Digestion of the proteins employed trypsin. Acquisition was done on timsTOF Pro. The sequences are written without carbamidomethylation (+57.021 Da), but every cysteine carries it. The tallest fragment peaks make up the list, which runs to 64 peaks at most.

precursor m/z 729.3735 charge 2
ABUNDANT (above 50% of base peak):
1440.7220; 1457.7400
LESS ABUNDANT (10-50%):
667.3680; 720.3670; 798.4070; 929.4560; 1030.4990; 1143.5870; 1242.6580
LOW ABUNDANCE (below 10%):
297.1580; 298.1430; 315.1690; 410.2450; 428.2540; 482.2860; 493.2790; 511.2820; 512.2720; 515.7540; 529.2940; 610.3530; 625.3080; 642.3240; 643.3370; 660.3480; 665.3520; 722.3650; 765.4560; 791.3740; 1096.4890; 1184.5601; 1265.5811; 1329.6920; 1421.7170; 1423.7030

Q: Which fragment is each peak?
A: b3-H2O 297.16; b3-NH3 298.14; b3 315.17; b4-H2O 410.25; b4 428.25; y4 482.29; b5-H2O 511.28; b5-NH3 512.27; y9++ 515.75; b5 529.29; y5 610.35; b12++ 642.32; b6 660.35; y12++ 665.35; y6 667.37; prec-H2O++ 720.37; b7 791.37; y7 798.41; y8 929.46; y9 1030.50; b10-NH3 1096.49; y10 1143.59; b11 1184.56; y11 1242.66; y12 1329.69; prec 1457.74

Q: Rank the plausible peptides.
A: QSVITMMGQHAVR, 99%

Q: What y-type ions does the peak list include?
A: y4, y5, y6, y7, y8, y9, y10, y11 and y12.